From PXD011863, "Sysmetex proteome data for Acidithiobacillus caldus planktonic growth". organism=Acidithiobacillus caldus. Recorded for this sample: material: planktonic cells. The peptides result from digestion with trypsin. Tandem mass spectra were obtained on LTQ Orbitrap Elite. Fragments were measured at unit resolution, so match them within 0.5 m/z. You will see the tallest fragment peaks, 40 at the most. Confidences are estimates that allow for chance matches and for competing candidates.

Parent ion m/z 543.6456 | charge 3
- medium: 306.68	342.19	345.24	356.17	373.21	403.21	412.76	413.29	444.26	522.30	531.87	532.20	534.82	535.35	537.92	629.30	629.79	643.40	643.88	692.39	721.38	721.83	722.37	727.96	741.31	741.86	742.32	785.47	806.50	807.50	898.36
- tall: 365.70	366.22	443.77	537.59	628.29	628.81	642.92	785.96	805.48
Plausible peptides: {"RGRIEVLPYAEVAR": "fairly high"}
PTMs: none | Molecular formula: C72H121N23O20 | Precursor error: -0.5 ppm | Bonds covered: 5 of 13 | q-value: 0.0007
Assignments: y7+ = 805.48; b11++ = 642.92; precursor-H2O+++ = 537.59; b7++ = 412.76; y7+ iso1 = 806.50; b5++ = 306.68; b6++ = 356.17; b13++ or y13-H2O++ = 727.96; y3+ = 345.24; b12++ = 692.39; y7++ = 403.21; a3+ = 342.19